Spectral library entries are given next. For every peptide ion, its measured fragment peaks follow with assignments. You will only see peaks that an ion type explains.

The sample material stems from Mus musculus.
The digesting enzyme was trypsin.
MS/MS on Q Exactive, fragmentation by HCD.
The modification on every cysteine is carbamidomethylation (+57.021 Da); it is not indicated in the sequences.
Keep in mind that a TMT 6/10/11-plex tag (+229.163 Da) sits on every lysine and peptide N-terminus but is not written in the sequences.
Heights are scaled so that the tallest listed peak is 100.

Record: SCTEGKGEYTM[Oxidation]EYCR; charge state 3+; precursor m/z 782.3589
133.043 12 Imm-C(cam)
136.076 21 Imm-Y
158.092 13 y(1)-17
175.119 37 y(1)
230.170 95 intact tag
289.207 6 a(1)
317.202 16 b(1)
318.123 18 y(2)-17
449.236 4 a(2)
477.232 13 b(2)
481.186 6 y(3)-17
498.213 30 y(3)
550.283 4 a(3)
578.282 4 b(3)
589.814 11 b(7)^2+
627.255 6 y(4)
654.336 27 b(8)^2+
679.326 5 a(4)
707.323 16 b(4)
710.294 4 y(5)-64
735.871 12 b(9)^2+
761.025 100 prec-64^3+
786.391 14 b(10)^2+
786.891 15 b(10)^2+ iso1
974.400 12 y(7)-64
1160.467 10 y(9)-64
Estimated confidence: 99%

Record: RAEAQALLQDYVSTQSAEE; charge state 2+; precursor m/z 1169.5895
101.072 10 Imm-Q
102.055 7 Imm-E
136.076 15 Imm-Y
159.077 11 internal SA
198.087 10 internal QS-18
201.087 11 internal AE
216.098 7 internal QS
230.114 10 internal TQ
230.171 10 intact tag
244.093 5 internal QD
251.103 8 internal DY-28
259.093 18 y(2)-18
279.098 5 internal DY
288.120 5 internal SAE
299.135 7 internal STQ-18
317.146 5 internal STQ
357.177 7 internal LQD
386.272 7 b(1)
407.156 6 internal QDY
569.325 6 b(3)-17
586.352 13 b(3)
605.860 15 b(9)^2+
654.860 5 b(10)-17^2+
655.358 5 b(10)-17^2+ iso1
657.388 7 b(4)
663.372 100 b(10)^2+
744.905 18 b(11)^2+
768.421 9 b(5)-17
785.448 11 b(5)
794.440 9 b(12)^2+
828.489 10 a(6)
828.950 5 b(13)-18^2+
839.457 10 b(6)-17
856.485 18 b(6)
941.574 14 a(7)
952.546 6 b(7)-17
969.569 18 b(7)
1054.658 11 a(8)
1082.655 11 b(8)
1210.706 5 b(9)
1325.739 20 b(10)
1488.799 5 b(11)
Estimated confidence: 99%

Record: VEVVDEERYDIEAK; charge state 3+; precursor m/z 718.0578
102.055 6 Imm-E
112.087 3 Imm-R-17
136.076 13 Imm-Y
201.123 5 internal EV-28
229.119 4 internal EV
230.170 100 intact tag
245.077 4 internal DE
279.098 3 internal YD
301.244 19 a(1)
329.239 25 b(1)
376.276 26 y(1)
430.287 7 a(2)
447.313 44 y(2)
458.282 40 b(2)
529.356 7 a(3)
557.350 29 b(3)
562.320 14 y(7)^2+
564.242 7 internal ERYD
576.356 23 y(3)
593.321 6 b(8)^2+
626.841 20 y(8)^2+
627.342 21 y(8)^2+ iso1
656.418 16 b(4)
682.357 4 y(9)-18^2+
689.440 33 y(4)
691.362 23 y(9)^2+
732.365 17 b(10)^2+
771.445 49 b(5)
804.466 10 y(5)
847.946 3 y(12)^2+
848.444 5 y(12)^2+ iso1
853.427 3 b(12)^2+
853.930 7 b(12)^2+ iso1
900.489 15 b(6)
912.464 4 y(13)^2+
912.967 8 y(13)^2+ iso1
967.530 9 y(6)
1029.533 5 b(7)
Estimated confidence: 99%

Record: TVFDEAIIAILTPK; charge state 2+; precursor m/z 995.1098
120.081 4 Imm-F
157.134 3 internal AI-28
185.129 4 internal AI
201.088 2 internal EA
215.139 2 internal LT
230.171 52 intact tag
245.077 2 internal DE
298.213 4 internal AII
303.223 8 a(1)
316.114 3 internal DEA
331.218 26 b(1)
376.276 35 y(1)
402.292 8 a(2)
412.276 4 b(2)-18
430.287 17 b(2)
455.318 1 y(2)-18
473.329 100 y(2)
549.360 3 a(3)
556.367 5 y(3)-18
574.377 12 y(3)
577.356 8 b(3)
669.453 3 y(4)-18
687.461 8 y(4)
692.382 33 b(4)
793.429 3 a(5)
800.542 3 y(5)
821.425 20 b(5)
864.467 4 a(6)
871.584 4 y(6)
892.462 35 b(6)
977.554 4 a(7)
984.664 3 y(7)
1005.546 27 b(7)
1118.633 10 b(8)
1189.666 10 b(9)
1302.749 2 b(10)
Estimated confidence: 99%